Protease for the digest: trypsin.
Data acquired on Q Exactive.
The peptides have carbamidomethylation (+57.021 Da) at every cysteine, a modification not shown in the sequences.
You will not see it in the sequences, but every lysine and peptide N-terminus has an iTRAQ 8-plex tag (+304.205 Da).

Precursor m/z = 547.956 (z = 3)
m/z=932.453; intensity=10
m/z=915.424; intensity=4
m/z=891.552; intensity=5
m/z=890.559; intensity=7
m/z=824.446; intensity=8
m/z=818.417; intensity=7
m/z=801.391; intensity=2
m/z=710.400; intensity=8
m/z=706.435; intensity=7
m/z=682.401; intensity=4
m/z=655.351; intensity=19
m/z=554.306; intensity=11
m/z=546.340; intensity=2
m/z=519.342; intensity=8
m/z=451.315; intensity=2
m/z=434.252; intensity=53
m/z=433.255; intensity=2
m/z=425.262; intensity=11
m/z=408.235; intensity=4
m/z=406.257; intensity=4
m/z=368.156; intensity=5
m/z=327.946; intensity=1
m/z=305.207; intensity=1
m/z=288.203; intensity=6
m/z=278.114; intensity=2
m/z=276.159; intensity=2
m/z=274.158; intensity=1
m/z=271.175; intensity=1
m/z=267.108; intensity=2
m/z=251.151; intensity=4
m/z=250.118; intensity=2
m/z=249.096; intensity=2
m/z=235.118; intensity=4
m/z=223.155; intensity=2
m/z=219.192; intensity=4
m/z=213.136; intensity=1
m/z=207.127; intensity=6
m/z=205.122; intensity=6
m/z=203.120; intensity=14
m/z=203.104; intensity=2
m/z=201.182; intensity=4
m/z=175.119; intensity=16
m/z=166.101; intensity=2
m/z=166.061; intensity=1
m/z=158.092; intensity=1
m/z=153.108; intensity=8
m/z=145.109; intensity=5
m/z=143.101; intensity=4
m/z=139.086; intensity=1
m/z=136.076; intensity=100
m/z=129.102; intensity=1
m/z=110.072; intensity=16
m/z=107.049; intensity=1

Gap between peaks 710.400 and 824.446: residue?
The spacing comes out at 114.046. That corresponds to asparagine (N), residue mass 114.043.

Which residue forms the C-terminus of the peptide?
Arginine, written R.

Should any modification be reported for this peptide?
Negative.

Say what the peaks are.
136.076 (imm Y) | 434.252 (b1) | 655.351 (y5) | 175.119 (y1) | 110.072 (imm H) | 554.306 (y4) | 425.262 (y3) | 932.453 (y7) | 824.446 (b4) | 519.342 (a2) | 710.400 (b3) | 818.417 (y6) | 288.203 (y2) | 368.156 (internal TEH) | 406.257 (a1) | 251.151 (internal HL) | 915.424 (y7-NH3) | 682.401 (a3) | 408.235 (y3-NH3) | 278.114 (internal YN) | 249.096 (internal EH-H2O) | 250.118 (internal YN-CO) | 267.108 (internal EH) | 223.155 (internal HL-CO) | 801.391 (y6-NH3) | 213.136 (y3²⁺) | 271.175 (y2-NH3) | 158.092 (y1-NH3)

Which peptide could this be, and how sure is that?
ELYNYTEHLR (very high)

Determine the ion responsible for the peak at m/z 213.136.
m/z: 213.136 | Ion: y3²⁺ | Description: the last 3 residues (HLR), charge 2+

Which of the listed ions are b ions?
b1, b3 and b4.

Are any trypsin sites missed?
No.